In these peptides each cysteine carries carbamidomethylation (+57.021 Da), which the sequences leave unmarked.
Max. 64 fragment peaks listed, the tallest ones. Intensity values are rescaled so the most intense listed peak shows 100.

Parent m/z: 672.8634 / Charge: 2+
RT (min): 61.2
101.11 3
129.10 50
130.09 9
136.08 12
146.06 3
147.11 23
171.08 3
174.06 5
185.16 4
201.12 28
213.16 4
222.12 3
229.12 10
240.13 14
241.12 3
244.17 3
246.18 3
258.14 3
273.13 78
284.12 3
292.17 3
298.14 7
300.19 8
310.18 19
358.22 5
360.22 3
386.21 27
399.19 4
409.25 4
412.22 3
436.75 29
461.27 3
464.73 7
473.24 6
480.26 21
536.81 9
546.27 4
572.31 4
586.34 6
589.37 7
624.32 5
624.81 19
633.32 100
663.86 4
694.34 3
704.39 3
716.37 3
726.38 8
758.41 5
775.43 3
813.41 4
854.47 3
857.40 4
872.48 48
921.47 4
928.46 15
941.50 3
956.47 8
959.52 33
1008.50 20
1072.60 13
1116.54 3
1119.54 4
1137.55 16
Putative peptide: [Acetyl]-MVLSPADKTNVK [99%]
Modifications: acetylation on the N-terminus
Elemental formula: C58H101N15O19S
Calculated mass: 1343.7119 Da
Precursor mass error: +0.3 ppm
Source protein: Hemoglobin subunit alpha (HBA1, P69905)
Residues: 1-12
Order not shown by the fragments: none
Explained peaks: 147.11 = y1+ +K, 246.18 = y2+ +V, 360.22 = y3+ +N, 461.27 = y4+ +T, 589.37 = y5+ +K, 704.39 = y6+ +D, 775.43 = y7+ +A, 872.48 = y8+ +P, 436.75 = y8++, 959.52 = y9+ +S, 480.26 = y9++, 1072.60 = y10+ +L, 536.81 = y10++, 586.34 = y11++ +V, 174.06 = b1+ +[Acetyl]-M, 273.13 = b2+ +V, 386.21 = b3+ +L, 473.24 = b4+ +S, 129.10 = y1-H2O+, 130.09 = y1-NH3+, 758.41 = y7-NH3+, 854.47 = y8-H2O+, 941.50 = y9-H2O+, 146.06 = a1+, 358.22 = a3+, 663.86 = precursor-H2O++, 185.16 = internal-VL-CO, 201.12 = internal-LS, 213.16 = internal-VL, 284.12 = internal-PAD, 300.19 = internal-VLS, 412.22 = internal-PADK, 101.11 = immonium K

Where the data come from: The sample is from Homo sapiens. Experimental condition: material: cord blood-derived erythroid cells; fraction: SCX fraction 2; method: Q Exactive, label-free. The proteins had been digested by trypsin. Spectra were acquired by HCD fragmentation.